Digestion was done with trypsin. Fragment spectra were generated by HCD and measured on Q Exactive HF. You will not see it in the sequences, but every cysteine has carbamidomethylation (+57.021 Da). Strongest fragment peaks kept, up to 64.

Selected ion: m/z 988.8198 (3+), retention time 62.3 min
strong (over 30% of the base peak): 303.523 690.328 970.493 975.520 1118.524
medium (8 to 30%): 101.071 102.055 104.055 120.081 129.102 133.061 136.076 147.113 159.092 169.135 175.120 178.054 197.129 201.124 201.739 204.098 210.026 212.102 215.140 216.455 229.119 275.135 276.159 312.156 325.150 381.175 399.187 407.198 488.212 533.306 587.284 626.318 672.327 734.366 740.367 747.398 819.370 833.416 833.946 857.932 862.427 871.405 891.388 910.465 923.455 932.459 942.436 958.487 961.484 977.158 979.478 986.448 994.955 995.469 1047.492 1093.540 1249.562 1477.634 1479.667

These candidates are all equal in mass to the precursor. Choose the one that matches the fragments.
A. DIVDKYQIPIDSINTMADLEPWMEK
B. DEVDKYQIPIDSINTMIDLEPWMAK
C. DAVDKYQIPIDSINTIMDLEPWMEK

Candidate A.

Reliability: 99%
Peak annotations: 690.33 [y5], 975.52 [b8], 1118.52 [y9], 1047.49 [y8], 862.43 [b7], 201.12 [a2], 129.10 [y1-H2O], 147.11 [y1], 932.46 [y7], 995.47 [y17²⁺], 819.37 [y6], 229.12 [b2], 136.08 [imm Y], 407.20 [y3], 1249.56 [y10], 533.31 [internal KYQI], 958.49 [b8-NH3], 672.33 [y5-H2O], 204.10 [y3²⁺], 159.09 [imm W], 734.37 [b6], 101.07 [imm Q], 104.06 [imm M], 102.06 [imm E], 276.16 [y2]